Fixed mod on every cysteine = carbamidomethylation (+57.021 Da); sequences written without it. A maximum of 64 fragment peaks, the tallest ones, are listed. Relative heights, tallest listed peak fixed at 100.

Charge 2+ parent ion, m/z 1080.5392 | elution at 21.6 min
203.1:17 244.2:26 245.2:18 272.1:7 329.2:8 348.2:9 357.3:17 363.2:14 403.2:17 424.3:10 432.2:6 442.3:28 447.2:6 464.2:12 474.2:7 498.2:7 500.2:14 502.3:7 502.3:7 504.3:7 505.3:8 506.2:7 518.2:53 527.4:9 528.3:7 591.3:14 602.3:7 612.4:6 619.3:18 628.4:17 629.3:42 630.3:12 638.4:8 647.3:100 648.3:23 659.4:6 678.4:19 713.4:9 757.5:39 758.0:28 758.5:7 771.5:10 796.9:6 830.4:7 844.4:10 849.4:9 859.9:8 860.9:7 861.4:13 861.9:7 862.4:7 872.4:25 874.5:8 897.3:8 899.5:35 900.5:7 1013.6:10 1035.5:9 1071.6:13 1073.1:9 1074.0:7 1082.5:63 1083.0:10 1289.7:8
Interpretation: SDSLDEPGAYLIEENVALPK
Certainty: 99%
PTMs: none
Calculated monoisotopic mass: 2159.0634 Da
Mass error: +0.2 ppm
Share of listed intensity explained: 50%
Bonds covered: 10 of 19
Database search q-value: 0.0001
Protein's organism: Saccharomyces cerevisiae
Observed mass: 2159.064 Da
Order not shown by the fragments: S1-D2, S3-L4, P7-A9, E13-N15, V16-A17, P19-K20
Peak assignments:
244.2	y2
357.3	y3
527.4	y5
899.5	y8
757.5	y14 2+
203.1	b2
403.2	b4
518.2	b5
647.3	b6
872.4	b9
1035.5	b10
272.1	b3-H2O
500.2	b5-H2O
629.3	b6-H2O
619.3	a6
844.4	a9
1071.6	p-H2O 2+
630.3	b6-H2O 13C
648.3	b6 13C
900.5	y8 13C

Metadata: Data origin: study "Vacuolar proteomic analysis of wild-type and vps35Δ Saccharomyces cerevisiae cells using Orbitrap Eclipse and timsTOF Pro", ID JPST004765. Taxon: Saccharomyces cerevisiae. The sample: strain: BY4741; material: isolated vacuoles; genotype: vps35 deletion; time: stationary phase. enzyme=trypsin. Low-resolution MS/MS; allow 0.5 m/z on fragment masses.